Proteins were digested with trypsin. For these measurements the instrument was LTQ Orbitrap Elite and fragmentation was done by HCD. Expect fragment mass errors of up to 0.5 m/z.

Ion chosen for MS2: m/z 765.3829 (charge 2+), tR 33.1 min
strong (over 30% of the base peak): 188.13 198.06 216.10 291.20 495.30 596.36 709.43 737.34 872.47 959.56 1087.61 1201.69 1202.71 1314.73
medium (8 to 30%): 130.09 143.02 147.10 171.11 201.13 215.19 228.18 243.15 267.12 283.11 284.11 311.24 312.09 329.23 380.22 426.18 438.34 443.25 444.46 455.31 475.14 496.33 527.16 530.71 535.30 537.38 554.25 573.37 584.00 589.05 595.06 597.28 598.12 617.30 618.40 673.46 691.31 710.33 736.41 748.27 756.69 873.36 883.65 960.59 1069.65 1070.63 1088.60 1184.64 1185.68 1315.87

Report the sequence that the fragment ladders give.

The 2+ precursor ion, m/z 765.3829, has neutral mass 1528.751 Da.

y ions: C-terminus first, starting mass water plus a proton (19.018):
y1 147.10: +128.08 = K/Q
y3 291.20: +144.10 = perhaps G + S (order unknown)
y4 438.34: +147.14 = F
y5 495.30: +56.96 = G
y6 596.36: +101.06 = T
y7 709.43: +113.07 = L/I
y8 872.47: +163.04 = Y
y9 959.56: +87.09 = S
y10 1087.61: +128.05 = K/Q
y11 1201.69: +114.08 = N
y12 1314.73: +113.04 = L/I
The last y ion falls 215.03 short of MH+, which corresponds to perhaps K/Q + S, or N + T (order unknown)

The b-ion series, read from the N-terminus, with a start of 1.007 (one proton):
b2 216.10: +215.09 = perhaps K/Q + S, or N + T (order unknown)
b3 329.23: +113.13 = L/I
b4 443.25: +114.02 = N

These steps get as far as <215.09>LN(K/Q)SYLTGF<144.10>(K/Q), leaving the gaps open. L is written for L/I.

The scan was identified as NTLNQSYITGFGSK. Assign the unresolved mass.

The gap of 215.09 is NT, calculated 215.091.
The gap of 144.10 is GS, calculated 144.053.
Whole peptide: calculated 1528.752 Da, measured 1528.751.

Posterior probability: 99%
Explained peaks: 130.09 y1-NH3; 147.10 y1; 188.13 a2; 198.06 b2-H2O; 216.10 b2; 291.20 y3; 311.24 b3-H2O; 329.23 b3; 426.18 b4-NH3; 438.34 y4; 443.25 b4; 495.30 y5; 496.33 y5 isotope; 554.25 b5-NH3; 596.36 y6; 597.28 y6 isotope; 709.43 y7; 710.33 y7 isotope; 756.69 precursor-H2O++; 872.47 y8; 873.36 y8 isotope; 959.56 y9; 960.59 y9 isotope; 1087.61 y10; 1088.60 y10 isotope; 1184.64 y11-NH3; 1185.68 y11-NH3 isotope; 1201.69 y11; 1202.71 y11 isotope; 1314.73 y12; 1315.87 y12 isotope